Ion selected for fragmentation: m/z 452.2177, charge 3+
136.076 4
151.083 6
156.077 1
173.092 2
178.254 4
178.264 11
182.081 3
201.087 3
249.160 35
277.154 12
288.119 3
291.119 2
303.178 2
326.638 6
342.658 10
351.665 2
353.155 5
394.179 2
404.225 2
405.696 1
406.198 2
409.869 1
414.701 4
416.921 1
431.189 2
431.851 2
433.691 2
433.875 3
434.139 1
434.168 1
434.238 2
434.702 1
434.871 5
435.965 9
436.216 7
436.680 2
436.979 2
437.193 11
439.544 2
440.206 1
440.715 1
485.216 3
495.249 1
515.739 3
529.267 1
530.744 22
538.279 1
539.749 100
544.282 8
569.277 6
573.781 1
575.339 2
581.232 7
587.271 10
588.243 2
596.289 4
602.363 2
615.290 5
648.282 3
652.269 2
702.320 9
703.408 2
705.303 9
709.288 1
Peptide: YIYSHTGETAGR
Certainty: 0.90
Formula: C59H87N17O20; Calculated mass: 1353.6313 Da; Mass error: -0.0 ppm; Cleavages seen: 5 of 11; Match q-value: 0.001; Protein: Transforming growth factor beta receptor type 3 (TGFBR3, Q03167); Order taken from the database: Y3-S4, H5-E8, A10-R12
Ions assigned:
| m/z | ion |
|---|---|
| 136.076 | Y immonium |
| 173.092 | int. TA |
| 249.160 | a2 |
| 277.154 | b2 |
| 288.119 | int. TGE |
| 303.178 | y3 |
| 404.225 | y4 |
| 405.696 | y8-H2O++ |
| 414.701 | y8++ |
| 530.744 | y10-H2O++ |
| 539.749 | y10++ |
| 596.289 | y11++ |
Another precursor seems to contribute: HEAQDAGYRM[Oxidation]Y, charge 3, m/z 452.86; its peaks: y1 182.081, y3 485.216, b5 581.232, y4 648.282, b6 652.269, y5 705.303, b7 709.288

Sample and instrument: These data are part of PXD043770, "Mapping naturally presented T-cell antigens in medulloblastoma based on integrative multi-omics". The material is from Homo sapiens. Experimental condition: material: brain tumor tissue; clinical group: medulloblastoma; extract: HLA class I immunoprecipitation (W6/32). Note that the peptides were measured with no protease digestion. Instrument: Orbitrap Fusion Lumos; fragmentation: CID.